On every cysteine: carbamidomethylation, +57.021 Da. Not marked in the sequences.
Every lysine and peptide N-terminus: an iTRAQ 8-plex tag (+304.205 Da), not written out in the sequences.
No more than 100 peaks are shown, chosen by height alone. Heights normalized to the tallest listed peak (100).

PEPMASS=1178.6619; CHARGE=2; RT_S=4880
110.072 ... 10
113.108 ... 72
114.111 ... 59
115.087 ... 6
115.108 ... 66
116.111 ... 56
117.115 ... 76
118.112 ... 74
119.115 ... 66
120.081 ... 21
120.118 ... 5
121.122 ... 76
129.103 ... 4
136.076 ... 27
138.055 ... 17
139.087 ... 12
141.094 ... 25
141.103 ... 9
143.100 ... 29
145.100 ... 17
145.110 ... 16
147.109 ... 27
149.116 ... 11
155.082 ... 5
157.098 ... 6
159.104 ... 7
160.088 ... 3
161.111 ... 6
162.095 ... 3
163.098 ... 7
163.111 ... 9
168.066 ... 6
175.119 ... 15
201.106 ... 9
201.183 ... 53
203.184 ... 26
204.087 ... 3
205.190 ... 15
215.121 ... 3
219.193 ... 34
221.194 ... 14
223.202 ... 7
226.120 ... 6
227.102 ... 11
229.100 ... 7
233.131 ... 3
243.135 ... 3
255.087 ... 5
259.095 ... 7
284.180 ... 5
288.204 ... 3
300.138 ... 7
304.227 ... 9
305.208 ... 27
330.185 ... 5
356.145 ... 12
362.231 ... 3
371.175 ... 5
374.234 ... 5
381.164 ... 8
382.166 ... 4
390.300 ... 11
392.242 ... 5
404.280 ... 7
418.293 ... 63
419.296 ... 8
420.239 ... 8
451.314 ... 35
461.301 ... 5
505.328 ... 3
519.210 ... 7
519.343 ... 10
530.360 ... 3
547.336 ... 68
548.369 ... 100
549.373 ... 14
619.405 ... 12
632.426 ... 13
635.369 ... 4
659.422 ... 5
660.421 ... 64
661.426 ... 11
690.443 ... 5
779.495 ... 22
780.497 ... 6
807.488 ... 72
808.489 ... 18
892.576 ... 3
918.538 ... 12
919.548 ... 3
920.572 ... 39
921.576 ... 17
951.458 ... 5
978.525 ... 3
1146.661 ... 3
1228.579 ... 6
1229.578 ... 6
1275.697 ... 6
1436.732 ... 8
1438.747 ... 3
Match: LELFLPEEYPMAAPK (0.99)
Mods: only the fixed ones
Chemical formula: C97[13C]14H174N22[15N]2O29S
Precursor mass error: +3.5 ppm
Intensity explained: 70%
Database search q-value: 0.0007
Protein match: Ubiquitin-conjugating enzyme E2 N (UBE2N, P61088)
Location: 54-68
Order taken from the database: P6-E7, P10-M11
Annotated peaks:
y(2) 548.37
tag reporter 117.12
tag reporter 121.12
tag reporter 118.11
tag reporter 113.11
b(4) 807.49
b(2) 547.34
tag reporter 115.11
tag reporter 119.12
b(3) 660.42
b(1) 418.29
tag reporter 114.11
tag reporter 116.11
b(5) 920.57
y(1) 451.31
imm Y 136.08
intact tag 305.21
a(4) 779.50
b(4) isotope 808.49
b(5) isotope 921.58
y(2) isotope 549.37
a(3) 632.43
PEE internal 356.15
y(6) 918.54
y(3) 619.41
a(1) 390.30
PE internal 227.10
b(3) isotope 661.43
a(2) 519.34
PM-CO internal 201.11
b(1) isotope 419.30
y(10) 1436.73
PEEY internal 519.21
PM internal 229.10
PMA internal 300.14
a(4) isotope 780.50
b(8) 1275.70
PMAA internal 371.18
y(4) 690.44
tag reporter 120.12
a(5) 892.58
y(6) isotope 919.55
y(2)-H2O 530.36
b(7) 1146.66
EL internal 243.14

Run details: The sample originates from Homo sapiens. Sample conditions: material: uterosacral ligament connective tissue. Proteolytic enzyme: trypsin. Instrument | Q Exactive.